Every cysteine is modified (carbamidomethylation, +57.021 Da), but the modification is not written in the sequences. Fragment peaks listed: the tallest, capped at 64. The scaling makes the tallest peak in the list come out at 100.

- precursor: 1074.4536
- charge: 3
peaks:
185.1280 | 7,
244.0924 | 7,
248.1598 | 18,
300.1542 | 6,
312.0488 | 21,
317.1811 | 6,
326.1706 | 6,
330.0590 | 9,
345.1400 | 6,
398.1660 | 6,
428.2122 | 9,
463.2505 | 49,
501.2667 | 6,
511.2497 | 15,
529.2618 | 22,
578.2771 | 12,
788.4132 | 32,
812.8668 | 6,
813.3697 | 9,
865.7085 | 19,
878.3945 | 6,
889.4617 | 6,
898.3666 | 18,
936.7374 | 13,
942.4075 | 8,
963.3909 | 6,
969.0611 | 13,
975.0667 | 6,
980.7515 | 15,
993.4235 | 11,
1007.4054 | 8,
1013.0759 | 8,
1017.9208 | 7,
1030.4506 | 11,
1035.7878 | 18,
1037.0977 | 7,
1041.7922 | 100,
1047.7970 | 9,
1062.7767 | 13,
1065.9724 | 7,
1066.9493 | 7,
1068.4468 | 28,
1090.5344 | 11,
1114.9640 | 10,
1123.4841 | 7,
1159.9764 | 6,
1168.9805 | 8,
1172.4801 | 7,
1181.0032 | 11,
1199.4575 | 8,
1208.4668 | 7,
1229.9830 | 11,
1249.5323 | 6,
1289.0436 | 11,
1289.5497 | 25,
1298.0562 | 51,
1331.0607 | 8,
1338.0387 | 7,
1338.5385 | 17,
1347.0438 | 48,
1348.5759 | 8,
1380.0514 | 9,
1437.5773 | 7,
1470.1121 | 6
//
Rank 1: LADQTPHDDNSENCPNRS(+79.97)GGSTPLDSQTK
How sure: 0.70
Other candidates: LADQTPHDDNSENCPNRSGGS(+79.97)TPLDSQTK [0.20]
Localization is not certain.
Peak identities, taking the likeliest candidate: 185.13 [b2], 244.09 [int DQ], 248.16 [y2], 300.15 [b3], 326.17 [int PLD], 345.14 [int DQT], 428.21 [b4], 463.25 [y4], 501.27 [a5], 511.25 [b5-H2O], 529.26 [b5], 578.28 [y5], 788.41 [y7], 812.87 [y15++], 813.37 [y15++ isotope], 878.39 [b8], 889.46 [y8], 993.42 [b9], 1013.08 [y27+++], 1041.79 [parent-H3PO4+++], 1065.97 [y20-H3PO4++], 1068.45 [parent-H2O+++], 1090.53 [y11], 1114.96 [y20++], 1123.48 [y21-H3PO4++], 1172.48 [y21++], 1181.00 [y22-H3PO4++], 1208.47 [b22-H2O++], 1229.98 [y22++], 1249.53 [y23-H3PO4++], 1298.06 [y24-H3PO4++], 1331.06 [b25-H3PO4++], 1338.04 [y24-H2O++], 1338.54 [y24-NH3++], 1347.04 [y24++], 1348.58 [y25-H3PO4++], 1380.05 [b25++], 1437.58 [b13], 1470.11 [y27-H3PO4++]

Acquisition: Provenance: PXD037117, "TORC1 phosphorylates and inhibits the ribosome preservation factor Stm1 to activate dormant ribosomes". Species in the dataset: Saccharomyces cerevisiae and Homo sapiens. The sample: extract: phosphopeptides (Fe(III)-IMAC enrichment). Instrument for these spectra: Orbitrap Fusion Lumos.